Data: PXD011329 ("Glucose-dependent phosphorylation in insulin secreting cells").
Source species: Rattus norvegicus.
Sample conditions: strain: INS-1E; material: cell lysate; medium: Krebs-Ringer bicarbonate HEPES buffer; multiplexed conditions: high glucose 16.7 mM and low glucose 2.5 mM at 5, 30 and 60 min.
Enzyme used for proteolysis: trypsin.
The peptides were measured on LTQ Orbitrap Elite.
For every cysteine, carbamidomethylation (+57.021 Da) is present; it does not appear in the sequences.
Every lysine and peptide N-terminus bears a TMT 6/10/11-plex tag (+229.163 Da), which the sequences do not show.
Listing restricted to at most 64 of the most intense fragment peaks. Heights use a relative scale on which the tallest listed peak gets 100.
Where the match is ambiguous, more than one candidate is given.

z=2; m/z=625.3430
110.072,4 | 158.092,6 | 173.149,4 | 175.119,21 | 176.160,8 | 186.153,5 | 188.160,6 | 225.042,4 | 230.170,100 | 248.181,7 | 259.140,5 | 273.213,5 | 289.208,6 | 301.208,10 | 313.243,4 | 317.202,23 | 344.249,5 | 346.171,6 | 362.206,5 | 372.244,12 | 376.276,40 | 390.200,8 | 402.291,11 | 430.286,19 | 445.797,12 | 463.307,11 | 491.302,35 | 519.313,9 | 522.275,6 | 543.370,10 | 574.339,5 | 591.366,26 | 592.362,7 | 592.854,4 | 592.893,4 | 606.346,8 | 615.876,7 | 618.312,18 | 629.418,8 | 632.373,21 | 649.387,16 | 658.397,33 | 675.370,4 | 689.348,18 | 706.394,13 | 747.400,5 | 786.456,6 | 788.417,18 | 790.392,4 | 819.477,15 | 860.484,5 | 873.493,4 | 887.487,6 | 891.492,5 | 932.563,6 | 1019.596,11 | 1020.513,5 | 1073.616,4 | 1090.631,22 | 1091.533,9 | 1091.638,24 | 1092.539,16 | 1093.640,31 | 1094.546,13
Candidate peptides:
1. CLDAVVSTR - 99%
Modified residues: only the fixed ones | Calculated monoisotopic mass: 1248.6699 Da | Error: +1.2 ppm | Share of listed intensity explained: 30% | Bonds covered: 7 of 8 | Precursor neutral mass: 1248.671 Da | Order not fixed by the main ion series: S7-T8
Peaks accounted for:
158.09,y1-NH3
175.12,y1
230.17,cleaved tag
259.14,y2-NH3
346.17,y3-NH3
362.21,a1
390.20,b1
618.31,b3
632.37,y6
689.35,b4
747.40,y7
788.42,b5
860.48,y8
887.49,b6